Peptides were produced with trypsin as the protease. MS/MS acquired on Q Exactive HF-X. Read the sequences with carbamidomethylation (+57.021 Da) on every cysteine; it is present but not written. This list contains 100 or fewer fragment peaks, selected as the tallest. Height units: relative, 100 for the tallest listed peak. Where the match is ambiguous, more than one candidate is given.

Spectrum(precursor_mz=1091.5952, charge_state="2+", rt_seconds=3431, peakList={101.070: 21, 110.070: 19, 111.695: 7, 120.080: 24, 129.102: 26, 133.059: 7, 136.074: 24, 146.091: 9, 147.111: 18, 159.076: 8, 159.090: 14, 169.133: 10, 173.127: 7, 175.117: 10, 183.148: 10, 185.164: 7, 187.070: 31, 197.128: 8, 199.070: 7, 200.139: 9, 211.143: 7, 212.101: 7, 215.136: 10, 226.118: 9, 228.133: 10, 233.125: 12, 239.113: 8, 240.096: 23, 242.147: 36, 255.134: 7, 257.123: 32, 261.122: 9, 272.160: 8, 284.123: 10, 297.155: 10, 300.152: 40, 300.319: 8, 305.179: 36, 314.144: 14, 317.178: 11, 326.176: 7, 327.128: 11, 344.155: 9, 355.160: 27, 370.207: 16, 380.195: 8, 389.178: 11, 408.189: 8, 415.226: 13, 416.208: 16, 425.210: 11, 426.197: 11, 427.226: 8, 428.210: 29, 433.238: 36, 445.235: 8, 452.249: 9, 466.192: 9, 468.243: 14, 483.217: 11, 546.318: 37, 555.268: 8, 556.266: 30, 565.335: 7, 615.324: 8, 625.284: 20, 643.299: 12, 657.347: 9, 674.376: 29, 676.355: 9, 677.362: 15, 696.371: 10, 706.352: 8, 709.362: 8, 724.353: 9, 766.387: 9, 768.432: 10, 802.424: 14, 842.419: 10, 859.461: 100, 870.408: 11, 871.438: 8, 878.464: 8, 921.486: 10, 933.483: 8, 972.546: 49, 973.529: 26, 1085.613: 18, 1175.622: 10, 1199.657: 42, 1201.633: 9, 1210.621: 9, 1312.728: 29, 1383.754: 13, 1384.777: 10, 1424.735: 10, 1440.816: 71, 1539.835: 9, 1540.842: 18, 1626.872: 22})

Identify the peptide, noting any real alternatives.
DALQQSVGALNLLGQQIQSAK - near certain

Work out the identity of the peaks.
101.070 is Q immonium; 129.102 is y1-H2O; 147.111 is y1; 159.076 is a2; 187.070 is b2; 200.139 is y2-H2O; 228.133 is int. LN; 242.147 is int. LQ; 257.123 is int. QQ; 272.160 is a3; 300.152 is b3; 305.179 is y3; 314.144 is int. GQQ; 344.155 is int. QQS; 370.207 is int. LQQ; 415.226 is y4-H2O; 416.208 is y4-NH3; 427.226 is int. LGQQ; 428.210 is b4; 433.238 is y4; 546.318 is y5; 556.266 is b5; 625.284 is b6-H2O; 643.299 is b6; 657.347 is y6-NH3; 674.376 is y6; 724.353 is b7-H2O; 802.424 is y7; 842.419 is y8-NH3; 859.461 is y8; 972.546 is y9; 1085.613 is y10; 1199.657 is y11; 1210.621 is b12; 1312.728 is y12; 1440.816 is y14